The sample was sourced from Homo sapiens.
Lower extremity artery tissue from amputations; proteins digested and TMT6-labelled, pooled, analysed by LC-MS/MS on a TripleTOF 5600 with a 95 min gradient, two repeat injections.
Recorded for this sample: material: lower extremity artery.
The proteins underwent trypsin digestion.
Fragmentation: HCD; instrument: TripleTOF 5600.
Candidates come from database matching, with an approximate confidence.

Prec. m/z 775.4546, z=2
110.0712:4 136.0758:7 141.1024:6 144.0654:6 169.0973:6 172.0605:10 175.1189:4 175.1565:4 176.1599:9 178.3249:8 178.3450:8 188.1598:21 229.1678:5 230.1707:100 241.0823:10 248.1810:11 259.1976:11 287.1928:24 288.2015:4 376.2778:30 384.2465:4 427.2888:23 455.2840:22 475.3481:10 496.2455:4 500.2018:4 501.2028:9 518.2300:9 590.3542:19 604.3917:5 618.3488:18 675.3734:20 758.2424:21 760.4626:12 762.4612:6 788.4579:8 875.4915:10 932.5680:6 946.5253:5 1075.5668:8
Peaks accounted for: y1 376.28 | y2 475.35 | y3 604.39 | y5 762.46 | y7 932.57 | b1 287.19 | b2 384.25 | b3 455.28 | b4 618.35 | b5 675.37 | b6 788.46 | b7 875.49 | b8 946.53 | b9 1075.57 | a1 259.20 | a3 427.29 | a4 590.35 | a6 760.46 | internal PA-CO 141.10 | internal PA 169.10 | Y immonium 136.08 | whole tag 230.17
Call: [TMT6plex]-GPAYGLSAEVK[TMT6plex], probability 0.99
Monoisotopic mass: 1548.8917 Da
Precursor error: +1.9 ppm
Backbone bonds with an ion: 10 of 10
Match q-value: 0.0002
Precursor neutral mass: 1548.895 Da
Residues the ladder does not order: none